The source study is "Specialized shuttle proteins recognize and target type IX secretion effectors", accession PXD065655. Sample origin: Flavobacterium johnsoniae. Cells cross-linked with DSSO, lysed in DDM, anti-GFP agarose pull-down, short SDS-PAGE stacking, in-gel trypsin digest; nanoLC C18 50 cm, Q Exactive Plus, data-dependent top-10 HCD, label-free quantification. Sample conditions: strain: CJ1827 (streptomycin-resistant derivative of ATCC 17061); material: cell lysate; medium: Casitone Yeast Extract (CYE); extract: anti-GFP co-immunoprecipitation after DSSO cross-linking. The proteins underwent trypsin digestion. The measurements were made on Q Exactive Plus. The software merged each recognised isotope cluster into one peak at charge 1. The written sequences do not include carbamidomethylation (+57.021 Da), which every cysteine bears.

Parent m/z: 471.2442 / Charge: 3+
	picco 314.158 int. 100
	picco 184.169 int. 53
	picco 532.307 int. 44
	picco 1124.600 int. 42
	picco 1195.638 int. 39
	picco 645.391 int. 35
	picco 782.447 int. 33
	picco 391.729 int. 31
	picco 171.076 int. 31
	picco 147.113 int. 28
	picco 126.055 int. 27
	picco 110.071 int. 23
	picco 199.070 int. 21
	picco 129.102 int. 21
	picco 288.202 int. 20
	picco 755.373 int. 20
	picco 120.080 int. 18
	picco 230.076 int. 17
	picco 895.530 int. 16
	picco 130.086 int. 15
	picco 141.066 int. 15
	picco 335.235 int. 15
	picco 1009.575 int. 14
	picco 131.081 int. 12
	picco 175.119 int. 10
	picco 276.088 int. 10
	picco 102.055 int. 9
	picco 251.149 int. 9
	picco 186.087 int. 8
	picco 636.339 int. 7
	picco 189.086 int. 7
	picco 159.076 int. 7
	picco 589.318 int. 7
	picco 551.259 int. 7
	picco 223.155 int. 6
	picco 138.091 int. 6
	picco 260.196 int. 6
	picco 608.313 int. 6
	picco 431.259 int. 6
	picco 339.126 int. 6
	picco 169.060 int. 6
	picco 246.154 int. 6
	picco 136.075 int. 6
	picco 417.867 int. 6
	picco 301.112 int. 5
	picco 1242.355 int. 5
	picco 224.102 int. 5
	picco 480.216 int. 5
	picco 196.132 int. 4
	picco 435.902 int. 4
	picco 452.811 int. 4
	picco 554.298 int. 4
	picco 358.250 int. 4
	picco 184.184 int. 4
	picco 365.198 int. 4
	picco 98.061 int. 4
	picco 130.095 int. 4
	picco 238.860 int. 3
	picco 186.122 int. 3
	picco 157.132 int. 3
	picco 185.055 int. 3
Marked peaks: 147.113 y1, 260.196 y2, 431.259 y4, 532.307 y5, 645.391 y6, 782.447 y7, 391.729 y7²⁺, 895.530 y8, 1009.575 y9, 1124.600 y10, 1195.638 y11, 129.102 y1-H2O, 130.086 y1-NH3, 589.318 y11-H2O²⁺, 199.070 b2-H2O, 102.055 a1, 189.086 a2, 131.081 internal SA-CO, 141.066 internal SA-H2O, 159.076 internal SA, 223.155 internal LH-CO, 230.076 internal DN, 251.149 internal LH, 301.112 internal ADN, 480.216 internal DNLH, 110.071 imm(H)
Sequences that fit:
1. ESADNLHITGNIK - 99%
Formula: C59H98N18O22
Monoisotopic mass: 1410.7103 Da
Intensity explained: 53%
Cleavages seen: 10 of 12
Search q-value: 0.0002
From protein: DUF4369 domain-containing protein (SAMN05444388_103247, A0A1M5KXE3)
Residues: 21-33
Measured neutral mass: 1410.711 Da
Order not fixed by the main ion series: E1-S2, G10-N11